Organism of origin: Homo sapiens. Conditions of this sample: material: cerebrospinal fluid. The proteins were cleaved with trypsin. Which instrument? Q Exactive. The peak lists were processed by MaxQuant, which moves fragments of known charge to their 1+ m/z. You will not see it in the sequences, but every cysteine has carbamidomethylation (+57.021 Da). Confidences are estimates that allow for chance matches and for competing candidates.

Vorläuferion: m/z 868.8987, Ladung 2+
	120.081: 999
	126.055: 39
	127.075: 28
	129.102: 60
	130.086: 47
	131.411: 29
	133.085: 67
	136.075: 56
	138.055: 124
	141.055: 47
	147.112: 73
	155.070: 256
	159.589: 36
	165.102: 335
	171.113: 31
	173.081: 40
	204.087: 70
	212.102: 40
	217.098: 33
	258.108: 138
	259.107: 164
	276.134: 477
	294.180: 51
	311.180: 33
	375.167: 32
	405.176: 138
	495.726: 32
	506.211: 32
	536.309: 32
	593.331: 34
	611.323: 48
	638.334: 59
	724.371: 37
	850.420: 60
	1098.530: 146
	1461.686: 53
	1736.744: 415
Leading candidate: FQEFSPNYMGLEFK
How sure: probable, 90%
Not ruled out: none found
Modified residues: none; Chemical formula: C82H113N17O23S; Bonds covered: 8 of 13; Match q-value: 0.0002; Protein: Ephrin-B1 (EFNB1, P98172); Residues: 114-127; Order not fixed by the main ion series: F1-Q2, F4-S5, P6-Y8, L11-E12
Peak labels:
F immonium: 120.081
b2: 276.134
b2-NH3: 259.107
y9: 1098.530
internal QE: 258.108
b3: 405.176
y1: 147.112
y1-H2O: 129.102
Y immonium: 136.075
y12: 1461.686
y2: 294.180
y1-NH3: 130.086
internal PN: 212.102
y6: 724.371
y5: 593.331
y4: 536.309
internal PNYM: 506.211
internal PNY: 375.167
internal GL: 171.113